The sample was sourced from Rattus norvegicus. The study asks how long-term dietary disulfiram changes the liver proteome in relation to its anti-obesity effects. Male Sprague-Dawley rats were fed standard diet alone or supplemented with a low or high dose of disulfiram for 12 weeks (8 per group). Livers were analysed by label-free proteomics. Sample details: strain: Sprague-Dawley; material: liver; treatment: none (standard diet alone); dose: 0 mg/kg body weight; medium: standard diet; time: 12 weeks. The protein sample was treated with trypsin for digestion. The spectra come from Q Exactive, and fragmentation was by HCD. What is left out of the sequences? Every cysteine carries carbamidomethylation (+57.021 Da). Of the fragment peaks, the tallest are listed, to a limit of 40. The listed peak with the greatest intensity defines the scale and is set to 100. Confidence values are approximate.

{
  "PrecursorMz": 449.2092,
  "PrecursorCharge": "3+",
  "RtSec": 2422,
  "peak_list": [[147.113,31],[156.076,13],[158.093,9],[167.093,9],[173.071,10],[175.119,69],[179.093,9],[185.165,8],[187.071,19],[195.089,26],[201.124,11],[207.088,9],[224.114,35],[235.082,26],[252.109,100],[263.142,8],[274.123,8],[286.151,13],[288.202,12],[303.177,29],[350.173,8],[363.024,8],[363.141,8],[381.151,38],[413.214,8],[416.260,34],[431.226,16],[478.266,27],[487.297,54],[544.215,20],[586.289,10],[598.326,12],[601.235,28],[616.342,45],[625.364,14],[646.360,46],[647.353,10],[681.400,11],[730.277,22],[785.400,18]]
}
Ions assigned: y1 = 175.119; y2 = 303.177; y3 = 416.260; y4 = 487.297; y5 = 616.342; b2 = 195.089; b3 = 252.109; b4 = 381.151; b5 = 544.215; b6 = 601.235; b7 = 730.277; y1-NH3 = 158.093; y2-NH3 = 286.151; y5-H2O = 598.326; b4-H2O = 363.141; a2 = 167.093; a3 = 224.114; GE internal = 187.071
Best hit: HGGEYGEEALQR (firm, 99%)
Modified residues: none | Elemental formula: C56H84N18O21 | Theoretical neutral mass: 1344.6058 Da | Precursor mass error: -0.1 ppm | Backbone bonds with an ion: 10 of 11 | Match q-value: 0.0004